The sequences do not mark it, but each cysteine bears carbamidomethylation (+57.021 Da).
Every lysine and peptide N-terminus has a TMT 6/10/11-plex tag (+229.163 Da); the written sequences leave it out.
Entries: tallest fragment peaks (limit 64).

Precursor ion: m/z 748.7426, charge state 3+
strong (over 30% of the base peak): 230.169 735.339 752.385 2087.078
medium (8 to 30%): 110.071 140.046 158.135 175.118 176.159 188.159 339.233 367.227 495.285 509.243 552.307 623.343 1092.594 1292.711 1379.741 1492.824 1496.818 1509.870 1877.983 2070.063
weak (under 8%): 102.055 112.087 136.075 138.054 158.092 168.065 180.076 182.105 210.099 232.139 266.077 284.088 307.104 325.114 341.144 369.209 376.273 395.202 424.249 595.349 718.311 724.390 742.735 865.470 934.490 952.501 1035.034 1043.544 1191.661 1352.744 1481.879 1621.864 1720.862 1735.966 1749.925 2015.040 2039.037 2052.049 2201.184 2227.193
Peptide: HGAGAEISTVKPENYGR, near certain, 99%
Mods: only the fixed ones
Calculated mass: 2243.2064 Da
Share of listed intensity explained: 64%
Protein: 1-phosphatidylinositol-5-phosphate 4-kinase (NEMVEDRAFT_v1g237340, A7SKP4)
Position in protein: 390-406
Species: Nematostella vectensis
Precursor neutral mass: 2243.206 Da
Order not fixed by the main ion series: P12-E13
Annotated peaks:
102.055 E immonium
110.071 H immonium
112.087 R-NH3 immonium
136.075 Y immonium
158.092 y1-NH3
175.118 y1
230.169 cleaved tag
232.139 y2
339.233 a1
341.144 internal-PEN
367.227 b1
395.202 y3
424.249 b2
495.285 b3
509.243 y4
552.307 b4
595.349 a5
623.343 b5
718.311 y6-NH3
724.390 a6
735.339 y6
742.735 p-H2O³⁺
752.385 b6
865.470 b7
934.490 b8-H2O
952.501 b8
1092.594 y7
1191.661 y8
1292.711 y9
1379.741 y10
1481.879 a11
1492.824 y11
1509.870 b11
1621.864 y12
1735.966 b13
1749.925 y14
1877.983 y16

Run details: organism=Nematostella vectensis. The sample: material: decellularized mesoglea (extracellular matrix). Digestion protease: trypsin. Data were collected on Q Exactive.